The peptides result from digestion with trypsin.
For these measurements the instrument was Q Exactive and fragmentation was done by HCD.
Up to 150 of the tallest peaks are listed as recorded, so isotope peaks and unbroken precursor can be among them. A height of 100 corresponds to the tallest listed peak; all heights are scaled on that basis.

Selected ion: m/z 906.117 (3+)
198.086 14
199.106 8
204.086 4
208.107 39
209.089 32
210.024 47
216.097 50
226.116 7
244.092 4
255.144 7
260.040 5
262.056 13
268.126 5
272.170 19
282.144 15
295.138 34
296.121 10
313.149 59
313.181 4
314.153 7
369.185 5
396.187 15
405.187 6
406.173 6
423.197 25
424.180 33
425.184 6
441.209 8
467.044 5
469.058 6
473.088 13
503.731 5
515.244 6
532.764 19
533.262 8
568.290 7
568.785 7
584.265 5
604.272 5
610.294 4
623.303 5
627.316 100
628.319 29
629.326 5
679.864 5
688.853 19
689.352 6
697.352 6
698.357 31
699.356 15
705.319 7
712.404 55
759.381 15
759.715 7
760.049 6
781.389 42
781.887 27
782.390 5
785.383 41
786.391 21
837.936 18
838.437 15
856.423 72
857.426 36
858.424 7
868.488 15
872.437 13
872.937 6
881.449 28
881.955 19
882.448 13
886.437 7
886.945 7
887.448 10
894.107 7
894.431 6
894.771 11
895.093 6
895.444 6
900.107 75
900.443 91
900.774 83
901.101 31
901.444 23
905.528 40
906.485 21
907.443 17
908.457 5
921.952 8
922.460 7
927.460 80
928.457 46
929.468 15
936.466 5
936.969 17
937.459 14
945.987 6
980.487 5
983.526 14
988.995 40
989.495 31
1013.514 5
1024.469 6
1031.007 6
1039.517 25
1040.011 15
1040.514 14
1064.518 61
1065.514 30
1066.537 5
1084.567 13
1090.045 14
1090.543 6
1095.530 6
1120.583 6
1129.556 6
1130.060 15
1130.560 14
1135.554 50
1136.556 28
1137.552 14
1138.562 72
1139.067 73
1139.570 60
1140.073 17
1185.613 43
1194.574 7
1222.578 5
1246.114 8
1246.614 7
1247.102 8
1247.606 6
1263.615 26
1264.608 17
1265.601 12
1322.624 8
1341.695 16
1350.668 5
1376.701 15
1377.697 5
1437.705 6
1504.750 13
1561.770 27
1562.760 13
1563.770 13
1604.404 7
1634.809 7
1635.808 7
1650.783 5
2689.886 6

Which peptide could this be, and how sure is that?
1. QPSQPTTSQSLGQLQAHAASAPGSNPR | 99%

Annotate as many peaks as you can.
  198.09 internal-SQ-H2O
  199.11 internal-PT
  208.11 b2-H2O+
  209.09 b2-NH3+
  216.10 internal-SQ
  226.12 b2+
  255.14 y2-NH3+
  272.17 y2+
  295.14 b3-H2O+
  296.12 b3-NH3+
  313.15 b3+
  314.15 b3+ iso1
  369.19 y3-NH3+
  423.20 b4-H2O+
  424.18 b4-NH3+
  425.18 b4-NH3+ iso1
  441.21 b4+
  515.24 internal-PTTSQ
  532.76 y11++
  533.26 y11++ iso1
  568.29 y12++
  610.29 y6-NH3+
  623.30 y13-H2O++
  627.32 y6+
  628.32 y6+ iso1
  629.33 y6+ iso2
  688.85 y14++
  689.35 y14++ iso1
  698.36 y7+
  699.36 y7+ iso1
  781.39 y16++
  781.89 y16++ iso1
  782.39 y16++ iso2
  785.38 y8+
  786.39 y8+ iso1
  837.94 y17++
  838.44 y17++ iso1
  856.42 y9+
  857.43 y9+ iso1
  858.42 y9+ iso2
  872.44 y18-H2O++
  872.94 y18-H2O++ iso1
  881.45 y18++
  881.96 y18++ iso1
  886.44 b17-H2O++
  886.95 b17-H2O++ iso1
  887.45 b17-H2O++ iso2
  900.11 precursor-H2O+++
  900.44 precursor-H2O+++ iso1
  900.77 precursor-H2O+++ iso2
  901.10 precursor-H2O+++ iso3
  921.95 b18-H2O++
  922.46 b18-H2O++ iso1
  927.46 y10+
  928.46 y10+ iso1
  929.47 y10+ iso2
  936.47 y19-H2O++
  936.97 y19-NH3++
  980.49 y20-NH3++
  989.00 y20++
  989.50 y20++ iso1
  1024.47 b10-H2O+
  1031.01 y21-NH3++
  1039.52 y21++
  1040.01 y21++ iso1
  1040.51 y21++ iso2
  1064.52 y11+
  1065.51 y11+ iso1
  1090.05 y22++
  1090.54 y22++ iso1
  1129.56 y23-H2O++
  1130.06 y23-NH3++
  1130.56 y23-NH3++ iso1
  1135.55 y12+
  1136.56 y12+ iso1
  1137.55 y12+ iso2
  1138.56 y23++
  1139.07 y23++ iso1
  1139.57 y23++ iso2
  1140.07 y23++ iso3
  1194.57 b12-H2O+
  1246.11 y25++
  1246.61 y25++ iso1
  1263.62 y13+
  1264.61 y13+ iso1
  1265.60 y13+ iso2
  1322.62 b13-H2O+
  1376.70 y14+
  1377.70 y14+ iso1
  1504.75 y15+
  1561.77 y16+
  1562.76 y16+ iso1
  1563.77 y16+ iso2
  1634.81 b16-H2O+
  1635.81 b16-H2O+ iso1